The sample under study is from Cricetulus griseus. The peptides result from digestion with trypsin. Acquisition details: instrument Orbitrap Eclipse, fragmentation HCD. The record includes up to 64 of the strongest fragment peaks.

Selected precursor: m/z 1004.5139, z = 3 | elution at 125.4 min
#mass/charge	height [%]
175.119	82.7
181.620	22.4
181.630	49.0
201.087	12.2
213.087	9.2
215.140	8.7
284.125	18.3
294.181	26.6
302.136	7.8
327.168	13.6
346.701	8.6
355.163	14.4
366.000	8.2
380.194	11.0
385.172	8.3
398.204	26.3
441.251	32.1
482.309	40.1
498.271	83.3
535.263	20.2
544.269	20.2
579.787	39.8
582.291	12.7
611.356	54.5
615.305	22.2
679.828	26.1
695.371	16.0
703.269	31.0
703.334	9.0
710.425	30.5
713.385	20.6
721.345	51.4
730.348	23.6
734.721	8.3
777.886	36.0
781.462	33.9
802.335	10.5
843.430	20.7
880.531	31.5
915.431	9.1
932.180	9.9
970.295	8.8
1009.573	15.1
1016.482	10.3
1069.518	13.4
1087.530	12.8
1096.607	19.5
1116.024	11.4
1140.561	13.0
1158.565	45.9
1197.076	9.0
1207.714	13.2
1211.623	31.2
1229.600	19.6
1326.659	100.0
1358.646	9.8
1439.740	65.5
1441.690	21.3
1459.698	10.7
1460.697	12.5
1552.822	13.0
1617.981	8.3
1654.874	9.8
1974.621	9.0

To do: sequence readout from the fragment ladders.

Since the precursor at m/z 1004.5139 has charge 3+, its neutral mass is 3010.520 Da.

Start at 19.018 (water plus a proton) and follow the y series from the C-terminus:
y2 294.181: +275.163 = tentatively F + K, order unknown
y3 441.251: +147.070 = F
y4 498.271: +57.020 = G
y5 611.356: +113.085 = L/I
y6 710.425: +99.069 = V
y7 781.462: +71.037 = A
y8 880.531: +99.069 = V
y9 1009.573: +129.042 = E
y10 1096.607: +87.034 = S
y11 1211.623: +115.016 = possibly D
y12 1326.659: +115.036 = D
y13 1439.740: +113.081 = L/I
y14 1552.822: +113.082 = L/I
From the end of the y ladder to the whole peptide (MH+): 1458.71 = an open gap

Take a proton (1.007) as the start and read the b series from the N-terminus:
b? 327.168: +326.161 = an open gap
b? 398.204: +71.036 = A
b? 713.385: +315.181 = an open gap
b? 1016.482: +303.097 = an open gap
b? 1087.530: +71.048 = A
b? 1158.565: +71.035 = A
b? 1229.600: +71.035 = A
b? 1358.646: +129.046 = E
b? 1459.698: +101.052 = T

What the steps support is <gap 326.161>A<gap 315.181><gap 303.097>AAAETLLD<gap 115.016>SEVAVLGF<gap 275.163>; they leave the rest open. Each L may be isoleucine.

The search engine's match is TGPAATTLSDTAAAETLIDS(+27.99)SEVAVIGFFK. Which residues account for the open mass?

326.161 = TGPA (calculated 326.159)
315.181 = TTL (calculated 315.179)
303.097 = SDT (calculated 303.107)
115.016 = S(+27.99) (calculated 115.027)
275.163 = FK (calculated 275.163)
The peptide's calculated mass is 3010.502 Da.

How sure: good
Assignments:
- 201.087: internal AE
- 215.140: internal TL
- 284.125: internal AET-H2O
- 294.181: y2+
- 302.136: internal AET
- 327.168: b4+
- 380.194: b5-H2O+
- 398.204: b5+
- 441.251: y3+
- 498.271: y4+
- 582.291: b7-H2O+
- 611.356: y5+
- 695.371: b8-H2O+
- 710.425: y6+
- 713.385: b8+
- 781.462: y7+
- 880.531: y8+
- 1009.573: y9+
- 1016.482: b11+
- 1069.518: b12-H2O+
- 1087.530: b12+
- 1096.607: y10+
- 1140.561: b13-H2O+
- 1158.565: b13+
- 1211.623: y11+
- 1229.600: b14+
- 1326.659: y12+
- 1358.646: b15+
- 1439.740: y13+
- 1441.690: b16-H2O+
- 1459.698: b16+
- 1460.697: b16+ isotope
- 1552.822: y14+